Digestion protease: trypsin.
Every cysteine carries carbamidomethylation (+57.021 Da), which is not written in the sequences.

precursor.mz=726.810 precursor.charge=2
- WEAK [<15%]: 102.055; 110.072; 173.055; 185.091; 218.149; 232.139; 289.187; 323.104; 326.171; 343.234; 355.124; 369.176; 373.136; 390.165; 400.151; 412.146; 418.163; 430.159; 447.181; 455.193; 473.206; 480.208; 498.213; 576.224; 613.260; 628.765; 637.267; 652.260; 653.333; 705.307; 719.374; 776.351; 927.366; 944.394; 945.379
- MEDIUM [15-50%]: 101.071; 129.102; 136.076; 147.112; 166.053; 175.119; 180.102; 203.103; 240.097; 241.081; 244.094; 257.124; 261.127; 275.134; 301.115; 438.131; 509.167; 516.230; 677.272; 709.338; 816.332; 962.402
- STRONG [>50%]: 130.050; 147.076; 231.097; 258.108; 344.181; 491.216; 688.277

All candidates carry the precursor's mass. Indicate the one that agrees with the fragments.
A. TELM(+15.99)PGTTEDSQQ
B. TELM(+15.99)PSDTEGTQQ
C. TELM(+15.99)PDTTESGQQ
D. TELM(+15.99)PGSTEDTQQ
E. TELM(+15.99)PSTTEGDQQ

E, that is, TELM(+15.99)PSTTEGDQQ.

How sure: 0.99
Assigned peaks: 101.071 (imm. Q), 102.055 (imm. E), 130.050 (y1-17), 147.076 (y1), 173.055 (internal GD), 185.091 (internal PS), 203.103 (a2), 231.097 (b2), 244.094 (internal DQ), 257.124 (y2-18), 258.108 (y2-17), 261.127 (internal LM(+15.99)), 275.134 (y2), 301.115 (internal GDQ), 326.171 (b3-18), 344.181 (b3), 373.136 (y3-17), 390.165 (y3), 430.159 (y4-17), 447.181 (y4), 473.206 (b4-18), 491.216 (b4), 516.230 (internal PSTTE), 576.224 (y5), 677.272 (y6), 776.351 (b7), 944.394 (y9-18), 945.379 (y9-17), 962.402 (y9)